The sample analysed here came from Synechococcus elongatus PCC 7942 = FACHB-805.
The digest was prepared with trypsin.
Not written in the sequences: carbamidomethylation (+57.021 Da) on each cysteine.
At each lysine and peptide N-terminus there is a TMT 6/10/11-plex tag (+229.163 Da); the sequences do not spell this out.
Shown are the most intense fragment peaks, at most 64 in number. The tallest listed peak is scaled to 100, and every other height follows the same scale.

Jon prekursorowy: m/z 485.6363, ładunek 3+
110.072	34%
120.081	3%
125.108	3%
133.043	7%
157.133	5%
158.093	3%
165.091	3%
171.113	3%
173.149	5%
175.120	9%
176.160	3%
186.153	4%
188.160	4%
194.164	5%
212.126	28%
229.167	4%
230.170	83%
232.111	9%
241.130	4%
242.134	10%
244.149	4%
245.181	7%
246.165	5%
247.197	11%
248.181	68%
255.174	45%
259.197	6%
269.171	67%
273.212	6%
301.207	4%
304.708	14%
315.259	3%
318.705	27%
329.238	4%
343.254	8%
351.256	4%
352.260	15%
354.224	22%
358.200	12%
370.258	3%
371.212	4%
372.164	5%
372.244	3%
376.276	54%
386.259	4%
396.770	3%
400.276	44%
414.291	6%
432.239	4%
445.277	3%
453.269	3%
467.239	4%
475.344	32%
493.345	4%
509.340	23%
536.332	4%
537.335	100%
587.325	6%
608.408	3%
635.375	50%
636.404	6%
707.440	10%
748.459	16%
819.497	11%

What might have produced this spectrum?
1. LGHVAICVK 0.99

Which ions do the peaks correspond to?
110.072 → Imm-H
133.043 → Imm-C(cam)
171.113 → int. VA
230.170 → cleaved tag
269.171 → b3++
315.259 → a1+
318.705 → b4++
343.254 → b1+
354.224 → b5++
376.276 → y1+
400.276 → b2+
475.344 → y2+
509.340 → a3+
537.335 → b3+
608.408 → a4+
635.375 → y3+
636.404 → b4+
707.440 → b5+
748.459 → y4+
819.497 → y5+